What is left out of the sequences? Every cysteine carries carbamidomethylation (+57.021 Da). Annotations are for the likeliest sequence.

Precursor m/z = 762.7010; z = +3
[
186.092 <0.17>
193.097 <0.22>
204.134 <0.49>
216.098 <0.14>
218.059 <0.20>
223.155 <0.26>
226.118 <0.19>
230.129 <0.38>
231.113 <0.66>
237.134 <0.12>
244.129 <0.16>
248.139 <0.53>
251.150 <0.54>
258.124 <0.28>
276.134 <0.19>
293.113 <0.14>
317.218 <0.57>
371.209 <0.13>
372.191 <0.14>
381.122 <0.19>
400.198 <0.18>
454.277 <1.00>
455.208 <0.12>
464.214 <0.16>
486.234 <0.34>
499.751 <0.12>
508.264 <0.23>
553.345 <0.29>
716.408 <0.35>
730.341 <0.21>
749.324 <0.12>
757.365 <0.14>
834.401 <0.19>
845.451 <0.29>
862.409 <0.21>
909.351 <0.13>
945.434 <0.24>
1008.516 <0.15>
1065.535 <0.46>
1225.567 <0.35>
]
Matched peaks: 204.134 is y2 | 317.218 is y3 | 454.277 is y4 | 553.345 is y5 | 716.408 is y6 | 845.451 is y7 | 1008.516 is y8 | 1065.535 is y9 | 1225.567 is y10 | 276.134 is b2 | 834.401 is b7 | 258.124 is b2-H2O | 371.209 is b3-H2O | 372.191 is b3-NH3 | 486.234 is b4-H2O | 730.341 is b6-NH3 | 945.434 is b8-NH3 | 248.139 is a2 | 216.098 is SQ internal | 218.059 is CG internal | 223.155 is HL-CO internal | 237.134 is VH internal | 244.129 is DK internal | 251.150 is HL internal | 293.113 is YE internal | 381.122 is CGY internal | 400.198 is YVH internal
Candidate: QFLDKDSQVCGYEYVHLGK
Confidence: confident, 99%
Chemical formula: C102H152N26O32S; Calculated monoisotopic mass: 2285.0787 Da; Precursor mass error: +1.1 ppm; Matched intensity: 74%; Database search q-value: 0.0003; Precursor neutral mass: 2285.081 Da

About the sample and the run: The proteins underwent trypsin digestion. Instrument: Q Exactive, HCD.